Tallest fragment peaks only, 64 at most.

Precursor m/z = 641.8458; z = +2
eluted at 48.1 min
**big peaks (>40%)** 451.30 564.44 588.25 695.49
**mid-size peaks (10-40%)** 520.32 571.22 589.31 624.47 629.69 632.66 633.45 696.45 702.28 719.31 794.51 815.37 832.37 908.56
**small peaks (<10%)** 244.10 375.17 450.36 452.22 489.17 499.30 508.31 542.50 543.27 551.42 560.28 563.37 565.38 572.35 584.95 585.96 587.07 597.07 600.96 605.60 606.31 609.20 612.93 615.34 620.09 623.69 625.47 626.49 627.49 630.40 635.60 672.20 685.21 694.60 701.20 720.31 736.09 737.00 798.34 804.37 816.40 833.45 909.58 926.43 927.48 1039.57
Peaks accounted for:
244.10,b2
375.17,b3
451.30,y1
452.22,y1 13C
489.17,b4
520.32,y6 2+
560.28,a5
564.44,y2
565.38,y2 13C
571.22,b5-NH3
572.35,b5-NH3 13C
588.25,b5
589.31,b5 13C
632.66,precursor-H2O 2+
695.49,y3
696.45,y3 13C
701.20,b6-H2O
702.28,b6-NH3
719.31,b6
720.31,b6 13C
794.51,y4
804.37,a7
815.37,b7-NH3
816.40,b7-NH3 13C
832.37,b7
833.45,b7 13C
908.56,y5
909.58,y5 13C
1039.57,y6
First choice: NEMNVMLK(tmtpro) - firm, 99%
PTMs: a TMTpro tag on K8
Theoretical neutral mass: 1281.6746 Da
Mass error: +1.9 ppm
Bonds covered: 6 of 7
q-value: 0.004
Taxon: Homo sapiens
Order not shown by the fragments: N1-E2

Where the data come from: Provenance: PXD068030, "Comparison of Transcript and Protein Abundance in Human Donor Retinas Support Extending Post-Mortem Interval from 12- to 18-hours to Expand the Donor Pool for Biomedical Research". The specimen is from Homo sapiens. Sample conditions: material: retina (macular punch inferior to fovea); mixed in multiplex: post-mortem interval 12 h and 18 h, 7 donors; fraction: high pH fraction 21% acetonitrile. Enzyme used for proteolysis: trypsin. These are CID spectra acquired on Orbitrap Eclipse. Fragment m/z values are accurate only to about 0.5.